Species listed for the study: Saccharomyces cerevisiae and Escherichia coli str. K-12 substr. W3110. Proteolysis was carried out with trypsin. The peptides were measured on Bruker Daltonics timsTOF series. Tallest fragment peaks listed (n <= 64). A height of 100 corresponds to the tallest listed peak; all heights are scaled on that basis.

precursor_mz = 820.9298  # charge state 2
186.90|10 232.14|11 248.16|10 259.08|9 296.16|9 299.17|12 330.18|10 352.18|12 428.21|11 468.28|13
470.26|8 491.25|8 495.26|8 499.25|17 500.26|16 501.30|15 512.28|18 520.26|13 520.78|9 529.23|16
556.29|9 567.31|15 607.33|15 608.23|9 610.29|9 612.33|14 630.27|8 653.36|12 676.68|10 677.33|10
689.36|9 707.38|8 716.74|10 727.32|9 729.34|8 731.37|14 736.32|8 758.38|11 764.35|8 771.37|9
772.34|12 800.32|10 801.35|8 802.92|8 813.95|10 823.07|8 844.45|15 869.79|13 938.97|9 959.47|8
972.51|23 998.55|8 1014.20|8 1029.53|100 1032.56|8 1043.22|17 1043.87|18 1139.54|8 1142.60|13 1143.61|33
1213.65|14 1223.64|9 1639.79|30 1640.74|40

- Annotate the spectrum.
  - 232.14: y2 +GR
- 731.37: y6
- 844.45: y7 +L
- 972.51: y8 +Q
- 1029.53: y9 +G
- 1142.60: y10 +I
- 1213.65: y11 +A
- 607.33: y11^2
- 428.21: b4
- 499.25: b5 +A
- 612.33: b6 +I
- 299.17: internal-VAQ

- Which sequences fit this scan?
  EVAQAIGQLEQELGR
Confidence: 99%

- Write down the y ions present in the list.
  y2, y6, y7, y8, y9, y10 and y11.